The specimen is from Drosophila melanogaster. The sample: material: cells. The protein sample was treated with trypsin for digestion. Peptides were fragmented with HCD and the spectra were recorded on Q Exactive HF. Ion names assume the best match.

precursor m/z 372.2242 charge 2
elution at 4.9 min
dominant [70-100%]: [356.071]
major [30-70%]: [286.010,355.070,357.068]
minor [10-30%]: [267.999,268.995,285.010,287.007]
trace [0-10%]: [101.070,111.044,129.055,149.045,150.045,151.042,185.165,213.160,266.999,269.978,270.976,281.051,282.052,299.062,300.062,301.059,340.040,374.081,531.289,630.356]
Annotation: a2 (185.165), b2 (213.160), y5 (531.289), y6 (630.356)
Suggested sequence: LVAGIDR
Confidence in the match: 0.30